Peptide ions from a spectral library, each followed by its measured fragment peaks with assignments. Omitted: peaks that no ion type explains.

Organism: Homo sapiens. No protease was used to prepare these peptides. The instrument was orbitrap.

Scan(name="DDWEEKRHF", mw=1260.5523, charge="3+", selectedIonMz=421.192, mz=np.array([120.081, 159.092, 166.087, 203.067, 231.063, 303.148, 349.690, 459.249, 587.342, 698.367, 716.386, 827.424, 845.427, 1014.484, 1031.518]), intensity=np.array([100.00, 96.41, 28.26, 28.37, 9.25, 9.75, 8.58, 12.29, 35.00, 15.44, 45.24, 60.65, 76.06, 23.32, 20.23]), assignment=["imm F", "imm W", "y1", "a2", "b2", "y2", "y5-H2O^2", "y3", "y4", "y5-H2O", "y5", "y6-H2O", "y6", "y7-NH3", "y7"])
Confidence: near certain

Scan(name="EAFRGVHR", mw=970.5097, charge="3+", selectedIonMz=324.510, mz=np.array([120.081, 156.593, 158.093, 175.119, 183.077, 257.817, 281.496, 294.168, 295.152, 312.689, 330.145, 411.247, 413.227, 450.257, 460.265, 468.269, 486.246, 543.268, 607.344, 642.335, 754.409, 771.438, 842.476]), intensity=np.array([100.00, 24.09, 8.85, 75.00, 7.90, 5.84, 4.13, 6.17, 11.88, 7.84, 3.43, 5.24, 4.41, 7.39, 4.13, 40.14, 47.28, 36.92, 35.85, 4.23, 18.27, 89.35, 60.43]), assignment=["imm F", "y2^2", "y1-NH3", "y1", "b2-H2O", "y6^3", "y7^3", "y2-H2O", "y2-NH3", "y5^2", "b3-H2O", "y3", "y7-NH3^2", "y4-H2O", "internal FRGV", "y4", "b4-H2O", "b5-H2O", "y5-NH3", "b6-H2O", "y6-NH3", "y6", "y7"])
Confidence: near certain

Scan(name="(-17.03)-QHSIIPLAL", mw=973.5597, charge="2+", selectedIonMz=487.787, mz=np.array([70.066, 86.097, 132.102, 173.129, 183.150, 185.128, 199.181, 201.124, 203.139, 211.144, 227.176, 249.098, 282.181, 318.119, 336.130, 413.276, 421.219, 431.204, 449.214, 534.302, 544.290, 562.299, 659.352, 744.440, 772.433]), intensity=np.array([32.30, 99.83, 76.17, 10.97, 8.28, 4.62, 3.73, 3.85, 52.61, 9.18, 3.46, 7.68, 7.13, 3.97, 13.48, 8.67, 20.36, 30.91, 71.91, 21.08, 4.90, 100.00, 22.15, 3.01, 9.97]), assignment=["imm P", "imm L/I", "y1", "internal SI-CO", "internal IP-CO", "y2-H2O", "internal II-CO", "internal SI", "y2", "internal IP", "internal II", "b2", "internal PLA", "b3-H2O", "b3", "y4", "a4", "b4-H2O", "b4", "a5", "b5-H2O", "b5", "b6", "a7", "b7"])
Confidence: near certain